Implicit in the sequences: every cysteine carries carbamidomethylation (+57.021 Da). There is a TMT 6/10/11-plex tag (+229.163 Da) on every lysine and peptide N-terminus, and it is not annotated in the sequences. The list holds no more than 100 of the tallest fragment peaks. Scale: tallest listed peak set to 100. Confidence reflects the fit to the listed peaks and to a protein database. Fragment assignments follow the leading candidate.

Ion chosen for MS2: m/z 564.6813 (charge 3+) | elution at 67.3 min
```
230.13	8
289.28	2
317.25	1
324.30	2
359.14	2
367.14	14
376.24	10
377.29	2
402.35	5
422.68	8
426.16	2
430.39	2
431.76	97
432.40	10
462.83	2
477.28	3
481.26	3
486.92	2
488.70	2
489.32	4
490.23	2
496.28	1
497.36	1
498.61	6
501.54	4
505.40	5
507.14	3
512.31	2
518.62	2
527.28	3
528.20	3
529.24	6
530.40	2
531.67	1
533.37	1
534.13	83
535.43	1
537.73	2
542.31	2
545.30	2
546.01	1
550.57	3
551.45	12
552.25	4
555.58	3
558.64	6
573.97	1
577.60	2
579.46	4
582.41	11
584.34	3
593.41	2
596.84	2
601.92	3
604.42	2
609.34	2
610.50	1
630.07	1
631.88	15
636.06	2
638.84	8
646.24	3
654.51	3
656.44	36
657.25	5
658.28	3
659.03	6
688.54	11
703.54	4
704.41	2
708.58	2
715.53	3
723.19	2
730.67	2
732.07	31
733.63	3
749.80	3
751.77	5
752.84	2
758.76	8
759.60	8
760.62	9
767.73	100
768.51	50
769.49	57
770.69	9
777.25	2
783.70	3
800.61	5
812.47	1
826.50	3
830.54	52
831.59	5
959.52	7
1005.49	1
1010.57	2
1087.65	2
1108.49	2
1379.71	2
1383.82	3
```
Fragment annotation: y1 at 376.24 | y2 at 733.63 | y2++ at 367.14 | y3++ at 431.76 | y4++ at 489.32 | y5++ at 582.41 | y6++ at 631.88 | y7++ at 688.54 | b2 at 430.39 | b3 at 529.24 | b5 at 830.54 | b6 at 959.52 | b7++ at 659.03 | a1 at 289.28 | a2 at 402.35 | y1 iso1 at 377.29 | b3 iso1 at 530.40 | b5 iso1 at 831.59
What it could be: {"SIVWDEKK": "99%"}
PTMs: only the fixed ones | Chemical formula: C70[13C]12H133N14[15N]3O20 | Monoisotopic mass: 1691.0226 Da | Precursor mass error: -0.3 ppm | Explained intensity: 29% | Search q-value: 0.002 | From protein: Protein transport protein Sec16A (SEC16A, O15027) | Residues: 2130-2137 | Species: Homo sapiens | Observed mass: 1691.022 Da | Order not fixed by the main ion series: none

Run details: The sample derives from Homo sapiens. Sample details: fraction: 17. The digest was prepared with trypsin. Tandem mass spectra were obtained on Orbitrap Fusion Lumos by means of CID fragmentation. The fragment scans are low resolution (about ±0.5 m/z).